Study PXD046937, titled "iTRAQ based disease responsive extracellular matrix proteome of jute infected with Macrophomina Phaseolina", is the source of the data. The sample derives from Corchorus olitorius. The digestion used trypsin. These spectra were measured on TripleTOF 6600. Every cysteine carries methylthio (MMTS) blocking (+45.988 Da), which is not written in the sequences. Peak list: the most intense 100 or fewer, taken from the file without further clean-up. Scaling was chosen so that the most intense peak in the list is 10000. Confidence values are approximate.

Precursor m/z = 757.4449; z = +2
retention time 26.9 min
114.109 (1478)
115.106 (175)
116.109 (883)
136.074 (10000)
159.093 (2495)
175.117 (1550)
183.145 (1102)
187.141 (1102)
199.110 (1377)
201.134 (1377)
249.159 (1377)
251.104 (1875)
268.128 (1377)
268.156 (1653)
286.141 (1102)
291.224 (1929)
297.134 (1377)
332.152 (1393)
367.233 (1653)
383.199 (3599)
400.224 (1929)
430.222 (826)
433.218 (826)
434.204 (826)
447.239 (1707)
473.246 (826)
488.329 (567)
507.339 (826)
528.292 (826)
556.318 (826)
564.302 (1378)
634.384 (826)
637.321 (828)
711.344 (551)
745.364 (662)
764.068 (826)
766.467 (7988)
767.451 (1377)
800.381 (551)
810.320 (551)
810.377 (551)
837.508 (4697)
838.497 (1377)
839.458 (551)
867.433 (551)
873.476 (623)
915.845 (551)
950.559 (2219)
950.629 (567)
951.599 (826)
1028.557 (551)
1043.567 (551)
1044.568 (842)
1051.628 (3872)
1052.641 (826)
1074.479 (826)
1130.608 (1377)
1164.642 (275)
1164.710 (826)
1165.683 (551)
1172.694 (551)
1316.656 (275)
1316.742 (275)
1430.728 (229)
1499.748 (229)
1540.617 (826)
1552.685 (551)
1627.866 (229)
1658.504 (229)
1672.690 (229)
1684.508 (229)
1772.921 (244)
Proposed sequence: VSYITIAPLGVPQR
Reliability: 0.99
Mods: none; Intensity explained: 50%; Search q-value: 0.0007; Neutral mass: 1512.875 Da
Fragment assignments:
- immonium Y, 136.074
- y1, 175.117
- int(SY), 251.104
- y2-NH3, 286.141
- b3-H2O, 332.152
- int(PLGV), 367.233
- y3-NH3, 383.199
- y3, 400.224
- y5, 556.318
- b5, 564.302
- y7, 766.467
- y8, 837.508
- y9, 950.559
- y10, 1051.628
- y10 13C, 1052.641
- y11, 1164.710